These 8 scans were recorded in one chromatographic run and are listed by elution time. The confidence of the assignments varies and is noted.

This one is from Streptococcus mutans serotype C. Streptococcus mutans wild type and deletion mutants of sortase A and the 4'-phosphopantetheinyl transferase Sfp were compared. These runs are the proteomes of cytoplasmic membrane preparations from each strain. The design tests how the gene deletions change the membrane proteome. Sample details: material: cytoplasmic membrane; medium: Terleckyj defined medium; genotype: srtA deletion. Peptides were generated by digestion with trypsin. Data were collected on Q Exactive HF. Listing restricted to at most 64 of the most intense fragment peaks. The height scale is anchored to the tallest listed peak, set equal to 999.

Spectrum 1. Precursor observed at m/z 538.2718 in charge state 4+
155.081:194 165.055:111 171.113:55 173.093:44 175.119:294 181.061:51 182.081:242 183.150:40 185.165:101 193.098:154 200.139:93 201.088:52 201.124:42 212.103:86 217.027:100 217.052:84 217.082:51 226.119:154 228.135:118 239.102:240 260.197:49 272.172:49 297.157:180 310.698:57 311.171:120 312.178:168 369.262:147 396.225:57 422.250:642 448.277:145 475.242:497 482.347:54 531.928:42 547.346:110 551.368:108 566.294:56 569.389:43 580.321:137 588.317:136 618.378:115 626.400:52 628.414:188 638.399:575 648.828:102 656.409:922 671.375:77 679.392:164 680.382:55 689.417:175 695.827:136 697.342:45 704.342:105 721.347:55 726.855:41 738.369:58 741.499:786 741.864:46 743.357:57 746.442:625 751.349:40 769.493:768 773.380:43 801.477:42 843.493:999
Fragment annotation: none made
Peptide candidates: unassigned
Some peaks fit a peptide that may have been co-isolated: RVLLSSLPGAAVTSIK [z=3] - y_2 260.197, b_3 369.262, y_4 448.277, b_4 482.347, y_5 547.346, y_6 618.378, b_6 656.409, y_7 689.417, y_8 746.442, b_7 769.493, y_9 843.493

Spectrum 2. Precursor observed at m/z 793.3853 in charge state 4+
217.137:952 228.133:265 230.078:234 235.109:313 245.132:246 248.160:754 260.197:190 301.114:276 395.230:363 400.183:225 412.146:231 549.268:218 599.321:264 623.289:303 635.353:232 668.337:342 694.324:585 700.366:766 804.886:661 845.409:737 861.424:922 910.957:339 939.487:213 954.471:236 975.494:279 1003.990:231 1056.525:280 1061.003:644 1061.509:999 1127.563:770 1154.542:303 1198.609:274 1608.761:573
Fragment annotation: none made
Peptide candidates: not identified

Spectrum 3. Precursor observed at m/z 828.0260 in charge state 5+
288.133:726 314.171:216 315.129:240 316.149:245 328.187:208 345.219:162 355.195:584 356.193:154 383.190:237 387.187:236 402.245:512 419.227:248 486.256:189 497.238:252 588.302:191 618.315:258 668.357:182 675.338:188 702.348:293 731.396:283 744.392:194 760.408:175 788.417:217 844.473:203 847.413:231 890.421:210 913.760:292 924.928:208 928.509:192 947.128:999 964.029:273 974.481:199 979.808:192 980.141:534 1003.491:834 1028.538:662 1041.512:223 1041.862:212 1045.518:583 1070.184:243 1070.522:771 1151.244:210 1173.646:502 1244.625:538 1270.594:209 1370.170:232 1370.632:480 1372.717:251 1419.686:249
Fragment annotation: none made
Peptide candidates: no peptide assigned

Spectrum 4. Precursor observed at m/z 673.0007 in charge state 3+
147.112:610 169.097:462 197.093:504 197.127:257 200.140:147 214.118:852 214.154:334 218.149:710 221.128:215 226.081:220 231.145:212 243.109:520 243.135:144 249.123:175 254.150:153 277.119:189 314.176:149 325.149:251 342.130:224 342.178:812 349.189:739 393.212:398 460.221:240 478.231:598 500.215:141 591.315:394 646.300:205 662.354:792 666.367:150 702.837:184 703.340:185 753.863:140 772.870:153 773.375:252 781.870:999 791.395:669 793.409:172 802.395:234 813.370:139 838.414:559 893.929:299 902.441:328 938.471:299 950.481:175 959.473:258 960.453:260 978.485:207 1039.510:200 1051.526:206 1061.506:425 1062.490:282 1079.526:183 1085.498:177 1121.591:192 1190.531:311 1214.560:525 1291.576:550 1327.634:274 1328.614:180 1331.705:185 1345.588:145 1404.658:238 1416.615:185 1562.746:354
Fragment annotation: none made
Peptide candidates: no confident match

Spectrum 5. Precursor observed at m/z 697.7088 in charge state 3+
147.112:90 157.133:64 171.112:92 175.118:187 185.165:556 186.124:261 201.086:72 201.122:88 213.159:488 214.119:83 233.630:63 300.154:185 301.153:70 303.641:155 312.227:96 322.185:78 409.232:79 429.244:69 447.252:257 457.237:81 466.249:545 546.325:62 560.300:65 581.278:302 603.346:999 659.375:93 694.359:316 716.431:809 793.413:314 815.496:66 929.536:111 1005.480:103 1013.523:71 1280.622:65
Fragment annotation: none made
Peptide candidates: no peptide assigned
Some peaks fit a peptide that may have been co-isolated: ALHDNFSIKEGLM[Oxidation]TTIHAYTGDQMVLDGPHR [z=5] - y_1 175.118, b_3 322.185, y_3 409.232, y_4 466.249, y_5 581.278, y_6 694.359

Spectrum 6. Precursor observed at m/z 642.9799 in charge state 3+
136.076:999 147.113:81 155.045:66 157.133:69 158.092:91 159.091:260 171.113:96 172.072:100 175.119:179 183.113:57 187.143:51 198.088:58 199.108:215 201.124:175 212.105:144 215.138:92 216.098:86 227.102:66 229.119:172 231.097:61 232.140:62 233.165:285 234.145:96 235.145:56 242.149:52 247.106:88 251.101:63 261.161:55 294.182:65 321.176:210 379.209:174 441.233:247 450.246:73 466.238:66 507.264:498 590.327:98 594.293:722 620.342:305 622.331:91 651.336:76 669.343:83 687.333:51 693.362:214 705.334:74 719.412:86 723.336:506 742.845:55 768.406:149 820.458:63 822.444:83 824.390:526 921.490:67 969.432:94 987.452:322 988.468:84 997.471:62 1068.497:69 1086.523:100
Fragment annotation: none made
Peptide candidates: not identified

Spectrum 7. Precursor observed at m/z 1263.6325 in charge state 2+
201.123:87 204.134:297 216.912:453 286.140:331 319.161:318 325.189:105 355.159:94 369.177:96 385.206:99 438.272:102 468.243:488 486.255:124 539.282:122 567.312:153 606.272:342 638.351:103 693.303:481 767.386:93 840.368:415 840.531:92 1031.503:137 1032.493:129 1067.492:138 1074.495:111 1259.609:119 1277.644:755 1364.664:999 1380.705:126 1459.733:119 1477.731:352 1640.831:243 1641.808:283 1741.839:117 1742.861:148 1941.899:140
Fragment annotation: none made
Peptide candidates: no confident match

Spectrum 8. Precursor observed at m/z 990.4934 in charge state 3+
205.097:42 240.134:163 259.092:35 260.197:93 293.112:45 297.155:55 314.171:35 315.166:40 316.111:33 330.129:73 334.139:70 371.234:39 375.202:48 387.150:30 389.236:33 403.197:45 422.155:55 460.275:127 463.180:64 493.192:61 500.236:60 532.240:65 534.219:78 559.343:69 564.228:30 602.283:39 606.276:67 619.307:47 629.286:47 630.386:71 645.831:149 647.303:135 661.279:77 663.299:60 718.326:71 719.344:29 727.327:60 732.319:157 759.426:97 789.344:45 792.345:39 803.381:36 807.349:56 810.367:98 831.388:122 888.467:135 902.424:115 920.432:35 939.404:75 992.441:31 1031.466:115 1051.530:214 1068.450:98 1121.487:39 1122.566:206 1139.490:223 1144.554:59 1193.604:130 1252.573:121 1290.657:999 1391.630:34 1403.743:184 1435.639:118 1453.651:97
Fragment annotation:
260.197  y_2
297.155  b_3-H2O
315.166  b_3
371.234  y_3-H2O
389.236  y_3
Peptide candidates: {"NSINC[Carbamidomethyl]EFLQELNTALDYAKENLEIK": 0.60, "something unlisted": 0.40}